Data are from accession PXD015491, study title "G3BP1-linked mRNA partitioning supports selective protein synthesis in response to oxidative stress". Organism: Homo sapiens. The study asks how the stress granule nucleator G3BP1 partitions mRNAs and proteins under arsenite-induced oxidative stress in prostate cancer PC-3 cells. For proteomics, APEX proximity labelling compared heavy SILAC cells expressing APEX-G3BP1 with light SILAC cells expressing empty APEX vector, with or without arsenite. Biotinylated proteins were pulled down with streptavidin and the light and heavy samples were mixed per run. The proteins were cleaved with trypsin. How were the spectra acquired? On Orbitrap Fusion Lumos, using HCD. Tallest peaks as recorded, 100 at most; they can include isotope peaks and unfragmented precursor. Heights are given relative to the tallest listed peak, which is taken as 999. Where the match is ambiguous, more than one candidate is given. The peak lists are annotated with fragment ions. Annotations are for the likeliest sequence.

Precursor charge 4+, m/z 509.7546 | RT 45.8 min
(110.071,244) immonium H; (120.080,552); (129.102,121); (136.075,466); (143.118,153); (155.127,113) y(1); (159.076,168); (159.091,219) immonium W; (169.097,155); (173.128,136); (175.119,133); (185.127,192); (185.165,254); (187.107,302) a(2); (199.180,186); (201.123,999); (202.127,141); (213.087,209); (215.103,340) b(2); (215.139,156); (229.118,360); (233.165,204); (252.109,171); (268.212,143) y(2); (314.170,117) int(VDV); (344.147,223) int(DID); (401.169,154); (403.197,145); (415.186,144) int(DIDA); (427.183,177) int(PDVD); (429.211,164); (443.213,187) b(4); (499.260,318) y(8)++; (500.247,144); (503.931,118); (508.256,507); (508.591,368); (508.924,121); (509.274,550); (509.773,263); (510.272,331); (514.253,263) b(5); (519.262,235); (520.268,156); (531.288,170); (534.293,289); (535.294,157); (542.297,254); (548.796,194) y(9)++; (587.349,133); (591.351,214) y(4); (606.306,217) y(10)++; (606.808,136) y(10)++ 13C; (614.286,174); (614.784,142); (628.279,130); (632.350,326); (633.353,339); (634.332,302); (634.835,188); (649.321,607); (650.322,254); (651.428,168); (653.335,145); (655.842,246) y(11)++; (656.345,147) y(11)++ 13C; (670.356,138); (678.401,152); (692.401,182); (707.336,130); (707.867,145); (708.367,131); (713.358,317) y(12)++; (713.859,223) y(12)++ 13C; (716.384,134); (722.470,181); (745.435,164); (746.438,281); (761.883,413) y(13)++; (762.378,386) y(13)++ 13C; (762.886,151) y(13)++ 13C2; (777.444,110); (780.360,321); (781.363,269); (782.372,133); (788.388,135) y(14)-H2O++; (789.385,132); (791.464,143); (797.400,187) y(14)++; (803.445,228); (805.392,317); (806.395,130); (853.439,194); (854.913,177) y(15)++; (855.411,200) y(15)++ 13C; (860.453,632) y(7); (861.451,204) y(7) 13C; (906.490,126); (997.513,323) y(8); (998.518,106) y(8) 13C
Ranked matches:
1. VDIDAPDVDVHGPDWHLK(+8.01) 99%
PTMs: a heavy SILAC label on K18
Molecular formula: C85[13C]6H134N22[15N]2O29
Theoretical neutral mass: 2034.9891 Da
Explained intensity: 32%
Cleavages seen: 13 of 17
From protein: Neuroblast differentiation-associated protein AHNAK (AHNAK, Q09666)
Measured neutral mass: 2034.989 Da